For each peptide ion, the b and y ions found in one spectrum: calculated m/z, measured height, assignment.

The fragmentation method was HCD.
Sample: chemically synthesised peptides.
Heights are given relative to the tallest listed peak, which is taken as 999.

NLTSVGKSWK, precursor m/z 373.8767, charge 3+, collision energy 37
147.113 = 999 <y1>
228.134 = 132 <b2>
303.174 = 239 <y5++>
333.192 = 370 <y2>
352.708 = 99 <y6++>
396.224 = 111 <y7++>
420.224 = 711 <y3>
548.319 = 94 <y4>
605.341 = 924 <y5>
704.409 = 208 <y6>
791.441 = 155 <y7>

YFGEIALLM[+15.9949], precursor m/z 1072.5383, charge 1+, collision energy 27
166.053 = 287 <y1>
279.137 = 509 <y2>
311.139 = 130 <b2>
368.160 = 82 <b3>
392.221 = 263 <y3>
463.258 = 393 <y4>
497.203 = 428 <b4>
576.343 = 115 <y5>
610.287 = 263 <b5>
681.324 = 999 <b6>
762.407 = 48 <y7>
794.408 = 778 <b7>
907.492 = 201 <b8>
909.475 = 10 <y8>

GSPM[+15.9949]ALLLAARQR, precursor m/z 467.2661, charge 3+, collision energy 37
145.061 = 79 <b2>
175.119 = 321 <y1>
301.180 = 28 <y5++>
303.178 = 31 <y2>
357.722 = 66 <y6++>
414.264 = 227 <y7++>
470.806 = 207 <y8++>
506.325 = 999 <y9++>
579.842 = 205 <y10++>
601.353 = 100 <y5>
686.354 = 25 <b7>
714.437 = 33 <y6>
827.521 = 34 <y7>

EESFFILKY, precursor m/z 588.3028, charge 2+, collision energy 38
182.081 = 182 <y1>
259.092 = 172 <b2>
310.176 = 999 <y2>
423.260 = 326 <y3>
493.193 = 37 <b4>
536.344 = 174 <y4>
640.261 = 24 <b5>
683.413 = 230 <y5>
830.481 = 26 <y6>
917.513 = 80 <y7>

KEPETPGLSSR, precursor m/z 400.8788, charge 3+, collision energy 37
175.119 = 763 <y1>
258.145 = 260 <b2>
262.151 = 173 <y2>
308.674 = 124 <y6++>
349.183 = 460 <y3>
355.198 = 44 <b3>
359.198 = 138 <y7++>
462.267 = 356 <y4>
484.240 = 184 <b4>
519.289 = 999 <y5>
585.288 = 44 <b5>
616.341 = 350 <y6>

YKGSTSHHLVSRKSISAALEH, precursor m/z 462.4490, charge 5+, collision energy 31
156.077 = 999 <y1>
199.605 = 36 <y3++>
235.124 = 57 <y4++>
270.642 = 10 <y5++>
285.119 = 248 <y2>
292.166 = 112 <b2>
314.158 = 13 <y6++>
349.187 = 12 <b3>
381.182 = 17 <b7++>
398.203 = 351 <y3>
469.241 = 392 <y4>
470.940 = 12 <y13+++>
478.264 = 28 <y9++>
506.254 = 43 <b9++>
516.627 = 88 <y14+++>
523.615 = 32 <b14+++>
540.278 = 134 <y5>
556.315 = 21 <y10++>
561.309 = 25 <b15+++>
562.313 = 54 <y15+++>
591.324 = 53 <y16+++>
599.831 = 36 <y11++>
613.999 = 46 <b17+++>
625.006 = 58 <y17+++>
627.310 = 66 <y6>
637.678 = 16 <b18+++>
649.365 = 45 <y12++>
673.024 = 42 <y19+++>
705.907 = 48 <y13++>
741.402 = 16 <b13++>
761.358 = 37 <b7>
774.436 = 30 <y14++>

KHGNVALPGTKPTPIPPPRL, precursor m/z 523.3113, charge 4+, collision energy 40
132.102 = 158 <y1>
241.658 = 53 <y4++>
266.161 = 70 <b2>
268.651 = 33 <b5++>
292.168 = 13 <b9+++>
304.169 = 99 <b6++>
360.711 = 51 <b7++>
385.256 = 92 <y3>
482.309 = 374 <y4>
536.294 = 80 <b5>
579.361 = 999 <y5>
607.331 = 263 <b6>
637.385 = 22 <y12++>
651.370 = 48 <b13++>
685.911 = 91 <y13++>
692.445 = 56 <y6>
720.415 = 213 <b7>
789.498 = 61 <y7>
874.489 = 36 <b9>
987.599 = 250 <y9>

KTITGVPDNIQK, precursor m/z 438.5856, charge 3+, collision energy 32
147.113 = 108 <y1>
230.150 = 34 <b2>
275.171 = 121 <y2>
343.234 = 60 <b3>
357.693 = 999 <y6++>
444.282 = 31 <b4>
501.303 = 698 <b5>
502.298 = 378 <y4>
600.372 = 211 <b6>
617.325 = 363 <y5>
714.378 = 839 <y6>
926.494 = 7 <b9>
971.516 = 4 <y9>

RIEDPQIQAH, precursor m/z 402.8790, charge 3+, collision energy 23
156.077 = 261 <y1>
227.114 = 114 <y2>
234.632 = 45 <y4++>
257.635 = 9 <b4++>
270.192 = 49 <b2>
306.161 = 48 <b5++>
347.188 = 226 <y6++>
355.172 = 141 <y3>
370.190 = 27 <b6++>
399.235 = 113 <b3>
468.257 = 479 <y4>
514.262 = 999 <b4>
526.280 = 23 <b9++>
596.315 = 60 <y5>
611.315 = 85 <b5>
693.368 = 14 <y6>
739.373 = 244 <b6>

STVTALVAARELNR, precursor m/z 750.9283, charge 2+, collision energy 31
175.119 = 999 <y1>
189.087 = 222 <b2>
288.155 = 94 <b3>
289.162 = 116 <y2>
389.203 = 201 <b4>
402.246 = 506 <y3>
415.236 = 90 <y7++>
460.240 = 275 <b5>
464.770 = 71 <y8++>
521.312 = 72 <y9++>
531.289 = 193 <y4>
556.830 = 93 <y10++>
573.324 = 406 <b6>
607.354 = 209 <y11++>
656.888 = 141 <y12++>
672.393 = 200 <b7>
707.412 = 48 <y13++>
743.430 = 198 <b8>
758.427 = 78 <y6>
829.464 = 174 <y7>
928.532 = 145 <y8>
970.568 = 125 <b10>
1041.616 = 67 <y9>
1099.611 = 249 <b11>
1112.653 = 55 <y10>
1212.695 = 83 <b12>
1213.701 = 71 <y11>
1326.738 = 407 <b13>

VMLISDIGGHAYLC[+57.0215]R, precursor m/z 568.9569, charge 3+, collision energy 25
175.119 = 13 <y1>
231.116 = 222 <b2>
344.200 = 104 <b3>
438.711 = 15 <y7++>
448.234 = 12 <y3>
457.284 = 10 <b4>
467.222 = 29 <y8++>
512.268 = 7 <b10++>
523.764 = 68 <y9++>
581.277 = 46 <y10++>
611.297 = 14 <y4>
624.793 = 492 <y11++>
629.318 = 10 <b12++>
681.335 = 490 <y12++>
682.334 = 89 <y5>
737.877 = 999 <y13++>
803.397 = 144 <y14++>
876.414 = 28 <y7>
933.436 = 63 <y8>
1046.520 = 9 <y9>
1248.579 = 11 <y11>